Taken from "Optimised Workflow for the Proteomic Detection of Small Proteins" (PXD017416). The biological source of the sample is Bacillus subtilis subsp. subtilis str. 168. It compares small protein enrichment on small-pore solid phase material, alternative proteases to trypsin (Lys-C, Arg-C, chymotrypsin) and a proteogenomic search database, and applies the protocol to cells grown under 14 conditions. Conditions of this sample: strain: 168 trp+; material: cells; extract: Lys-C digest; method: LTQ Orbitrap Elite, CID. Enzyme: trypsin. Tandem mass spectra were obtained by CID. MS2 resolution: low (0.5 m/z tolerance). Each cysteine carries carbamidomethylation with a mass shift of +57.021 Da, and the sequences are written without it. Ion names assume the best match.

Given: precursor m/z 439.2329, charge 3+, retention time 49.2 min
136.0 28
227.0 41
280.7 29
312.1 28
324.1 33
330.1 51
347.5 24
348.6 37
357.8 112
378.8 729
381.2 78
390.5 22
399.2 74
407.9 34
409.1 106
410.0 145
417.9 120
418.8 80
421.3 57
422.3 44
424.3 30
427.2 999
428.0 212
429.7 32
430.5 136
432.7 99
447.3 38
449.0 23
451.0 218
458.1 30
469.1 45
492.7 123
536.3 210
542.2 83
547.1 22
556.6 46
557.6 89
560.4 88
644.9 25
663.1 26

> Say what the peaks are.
{"y6(2+)": 330.1, "y7(2+) or b7(2+)": 378.8, "b4-H2O or y8-H2O(2+)": 427.2, "y4": 447.3, "y9(2+)": 492.7, "y10(2+)": 536.3, "y5": 560.4}

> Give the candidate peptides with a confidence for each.
EDSLDPVIGRSK (near certain)

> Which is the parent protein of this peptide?
Negative regulator of genetic competence ClpC/MecB (clpC, P37571), residues 176 to 187.

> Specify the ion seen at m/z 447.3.
m/z 447.3 is labelled y4, which refers to the last 4 residues (GRSK), charge 1+.

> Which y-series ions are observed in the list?
y4, y5, y6, y9 and y10.

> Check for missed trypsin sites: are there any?
The number of missed sites is 1: after R10.